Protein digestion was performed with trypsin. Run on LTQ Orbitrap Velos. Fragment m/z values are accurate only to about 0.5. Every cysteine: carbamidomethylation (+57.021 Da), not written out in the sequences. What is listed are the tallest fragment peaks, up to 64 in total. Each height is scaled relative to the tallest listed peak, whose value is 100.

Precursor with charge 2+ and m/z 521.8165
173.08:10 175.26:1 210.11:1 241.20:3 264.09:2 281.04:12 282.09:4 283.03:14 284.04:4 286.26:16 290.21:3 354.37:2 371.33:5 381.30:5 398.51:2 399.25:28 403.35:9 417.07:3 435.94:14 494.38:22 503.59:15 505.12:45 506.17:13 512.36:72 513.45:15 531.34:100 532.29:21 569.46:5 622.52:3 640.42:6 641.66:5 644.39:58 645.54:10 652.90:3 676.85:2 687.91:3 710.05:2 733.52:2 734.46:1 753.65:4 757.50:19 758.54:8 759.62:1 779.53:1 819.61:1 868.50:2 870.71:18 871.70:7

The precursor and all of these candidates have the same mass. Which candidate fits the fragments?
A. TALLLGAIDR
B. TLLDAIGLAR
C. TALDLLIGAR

A, i.e. TALLLGAIDR. Matched fragment ions of the b and y series: 16 for A, 2 for B and 7 for C.

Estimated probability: 99%
Assigned peaks: y1 at 175.26; y2 at 290.21; y3 at 403.35; y5 at 531.34; y6 at 644.39; y7 at 757.50; y8 at 870.71; y8++ at 435.94; b2 at 173.08; b3 at 286.26; b4 at 399.25; b5 at 512.36; b6 at 569.46; b7 at 640.42; b8 at 753.65; b4-H2O at 381.30; b5-H2O at 494.38; b7-H2O at 622.52; a4 at 371.33; b5 M+1 at 513.45; y5 M+1 at 532.29; y6 M+1 at 645.54; y7 M+1 at 758.54; y8 M+1 at 871.70